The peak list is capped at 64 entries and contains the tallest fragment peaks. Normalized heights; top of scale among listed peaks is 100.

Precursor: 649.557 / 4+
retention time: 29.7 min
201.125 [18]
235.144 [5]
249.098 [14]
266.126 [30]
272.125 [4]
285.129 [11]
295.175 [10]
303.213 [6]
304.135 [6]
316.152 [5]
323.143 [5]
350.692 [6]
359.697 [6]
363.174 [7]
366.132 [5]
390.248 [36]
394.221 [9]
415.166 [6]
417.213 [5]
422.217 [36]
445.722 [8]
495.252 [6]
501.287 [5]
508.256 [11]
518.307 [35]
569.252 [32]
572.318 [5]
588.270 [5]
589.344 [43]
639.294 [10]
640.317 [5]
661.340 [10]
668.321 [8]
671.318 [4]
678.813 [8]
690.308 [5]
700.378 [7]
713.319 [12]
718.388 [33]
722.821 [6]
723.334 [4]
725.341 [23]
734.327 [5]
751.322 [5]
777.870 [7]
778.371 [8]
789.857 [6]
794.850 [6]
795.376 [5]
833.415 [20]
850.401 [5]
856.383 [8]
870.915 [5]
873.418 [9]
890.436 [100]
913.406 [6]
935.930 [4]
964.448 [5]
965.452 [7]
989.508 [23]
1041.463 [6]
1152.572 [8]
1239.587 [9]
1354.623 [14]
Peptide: HQGVM(+15.99)VGMGQK(+72.02)DSYVGDEAQSKR
Posterior probability: 75%
Observed mass: 2594.199 Da
Ion assignments: [(249.098, "b2-NH3"), (266.126, "b2"), (272.125, "internal VGD"), (285.129, "b5++"), (295.175, "y5++"), (303.213, "y2"), (304.135, "internal GVM(+15.99)"), (316.152, "internal K(+72.02)D"), (323.143, "b3"), (350.692, "y6-H2O++"), (359.697, "y6++"), (363.174, "b7++"), (366.132, "internal DSY"), (390.248, "y3"), (394.221, "a4"), (417.213, "y7++"), (422.217, "b4"), (445.722, "y8++"), (495.252, "y9++"), (518.307, "y4"), (569.252, "b5"), (572.318, "y5-NH3"), (588.270, "b16+++"), (589.344, "y5"), (661.340, "b7-CH4SO"), (668.321, "b6"), (678.813, "b12++"), (700.378, "y6-H2O"), (713.319, "b13-H2O++"), (718.388, "y6"), (725.341, "b7"), (777.870, "y13++"), (778.371, "y13++ isotope"), (794.850, "b14-H2O++"), (833.415, "y7"), (856.383, "b8"), (873.418, "y8-NH3"), (890.436, "y8"), (913.406, "b9"), (935.930, "y16++"), (964.448, "y17++"), (989.508, "y9"), (1041.463, "b10"), (1152.572, "y10"), (1239.587, "y11"), (1354.623, "y12")]

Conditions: Derived from Homo sapiens. Conditions of this sample: material: primary hepatic stellate cells; treatment: vehicle (PBS); time: 1 h; extract: anti-His tag co-immunoprecipitation. Enzyme: trypsin. Fragmentation by HCD; spectra measured on Orbitrap Fusion.